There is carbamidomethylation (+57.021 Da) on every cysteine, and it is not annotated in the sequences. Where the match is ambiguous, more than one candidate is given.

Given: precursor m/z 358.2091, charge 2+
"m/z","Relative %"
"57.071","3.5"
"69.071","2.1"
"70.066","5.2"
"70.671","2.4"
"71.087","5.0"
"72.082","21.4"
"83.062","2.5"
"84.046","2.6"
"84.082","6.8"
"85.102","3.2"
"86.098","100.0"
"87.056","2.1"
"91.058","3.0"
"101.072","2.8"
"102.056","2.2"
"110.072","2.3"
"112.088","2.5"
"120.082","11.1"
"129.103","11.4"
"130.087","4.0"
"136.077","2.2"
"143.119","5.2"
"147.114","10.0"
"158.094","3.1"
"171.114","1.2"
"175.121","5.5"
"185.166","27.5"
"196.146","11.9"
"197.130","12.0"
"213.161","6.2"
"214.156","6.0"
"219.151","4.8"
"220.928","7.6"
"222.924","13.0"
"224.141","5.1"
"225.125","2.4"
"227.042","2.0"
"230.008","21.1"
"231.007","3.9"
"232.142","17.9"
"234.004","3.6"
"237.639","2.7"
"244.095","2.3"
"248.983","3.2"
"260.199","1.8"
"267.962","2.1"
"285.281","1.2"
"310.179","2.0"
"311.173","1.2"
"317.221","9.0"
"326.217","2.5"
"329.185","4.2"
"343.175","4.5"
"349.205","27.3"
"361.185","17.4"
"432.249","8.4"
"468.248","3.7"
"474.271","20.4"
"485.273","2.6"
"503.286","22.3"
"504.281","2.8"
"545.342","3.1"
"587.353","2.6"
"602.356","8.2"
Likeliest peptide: AGLLEGR (98%)
Molecular formula: C30H54N10O10 | Calculated monoisotopic mass: 714.4024 Da | Intensity explained: 44% | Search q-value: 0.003
Annotation:
86.098	immonium L/I
349.205	p-H2O++
474.271	y4
232.142	y2
361.185	y3
214.156	a3
175.121	y1
143.119	internal GL-CO
224.141	b3-H2O
343.175	y3-H2O
158.094	y1-NH3
101.072	a2
237.639	y4++
587.353	y5
84.046	immonium E-H2O
112.088	immonium R-NH3
102.056	immonium E
171.114	internal GL

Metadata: Protein digestion was performed with trypsin. Instrument for these spectra: Q Exactive.